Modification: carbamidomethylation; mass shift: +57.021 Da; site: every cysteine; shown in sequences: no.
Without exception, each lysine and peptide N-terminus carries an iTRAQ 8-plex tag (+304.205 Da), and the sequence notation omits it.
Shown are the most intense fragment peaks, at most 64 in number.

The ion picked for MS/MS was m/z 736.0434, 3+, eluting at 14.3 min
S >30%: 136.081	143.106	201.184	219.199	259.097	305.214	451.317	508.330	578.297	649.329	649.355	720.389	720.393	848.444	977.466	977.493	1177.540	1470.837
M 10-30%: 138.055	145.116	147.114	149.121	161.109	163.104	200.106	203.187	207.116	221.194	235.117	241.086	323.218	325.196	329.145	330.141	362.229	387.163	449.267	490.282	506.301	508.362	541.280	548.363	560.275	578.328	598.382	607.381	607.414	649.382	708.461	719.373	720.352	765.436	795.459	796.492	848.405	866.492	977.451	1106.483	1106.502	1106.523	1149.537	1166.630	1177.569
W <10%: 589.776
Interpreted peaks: 305.214 = whole tag, 329.145 = int(AQE), 362.229 = b1, 449.267 = b2, 451.317 = y1, 506.301 = y7-H2O^2+, 508.330 = y2, 578.297 = b3, 607.414 = y3, 649.355 = b4, 708.461 = y4, 720.389 = b5, 848.444 = b6, 977.493 = b7, 1106.523 = b8, 1177.569 = b9
Candidate: GSEAAQEEAYASTVGK - 99%
Modified residues: only the fixed ones
Formula: C80[13C]14H152N24[15N]2O34
Calculated monoisotopic mass: 2205.1375 Da
Error: -13.2 ppm
Intensity explained: 36%
Backbone bonds with an ion: 13 of 15
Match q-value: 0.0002
Neutral mass: 2205.108 Da
Residues the ladder does not order: Y10-S12

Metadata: Sample origin: Arachis hypogaea. Conditions of this sample: run type: fraction series; material: shell; extract: high-pH reversed-phase peptide fraction; itraq channels: mixed treatment conditions. Digestion protease: trypsin. MS used: TripleTOF 5600.